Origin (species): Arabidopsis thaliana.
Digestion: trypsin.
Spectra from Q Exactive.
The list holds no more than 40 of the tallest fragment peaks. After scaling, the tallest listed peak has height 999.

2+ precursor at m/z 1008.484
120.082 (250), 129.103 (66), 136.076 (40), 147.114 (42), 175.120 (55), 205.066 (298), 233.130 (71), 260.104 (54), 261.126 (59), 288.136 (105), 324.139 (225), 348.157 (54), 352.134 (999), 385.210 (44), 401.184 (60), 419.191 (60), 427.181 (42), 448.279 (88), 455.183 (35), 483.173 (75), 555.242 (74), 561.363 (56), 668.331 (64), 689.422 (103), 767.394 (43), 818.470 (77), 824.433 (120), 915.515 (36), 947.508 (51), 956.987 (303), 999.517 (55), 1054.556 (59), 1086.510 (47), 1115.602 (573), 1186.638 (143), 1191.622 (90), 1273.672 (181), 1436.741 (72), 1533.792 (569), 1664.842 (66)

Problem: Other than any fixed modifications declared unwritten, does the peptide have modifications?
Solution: Yes, specifically oxidation on M1.

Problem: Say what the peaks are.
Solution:
y1: 147.114
y4: 448.279
y5: 561.363
y7: 689.422
y8: 818.470
y9: 947.508
y11: 1115.602
y12: 1186.638
y13: 1273.672
y14: 1436.741
y15: 1533.792
y15++: 767.394
y16: 1664.842
b2: 205.066
b3: 352.134
b4: 483.173
y1-H2O: 129.103
b3-CH4SO: 288.136
a3: 324.139
a4: 455.183
PY-CO internal: 233.130
PY internal: 261.126
PYS internal: 348.157
PAEEGA internal: 555.242
imm F: 120.082
imm Y: 136.076

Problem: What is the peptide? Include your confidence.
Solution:
#1 M(ox)GFMPYSAPAEEGAISTLK, confident

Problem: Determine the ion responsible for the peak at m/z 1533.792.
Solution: The peak at m/z 1533.792 is the ion y15, which here means the last 15 residues (PYSAPAEEGAISTLK), charge 1+.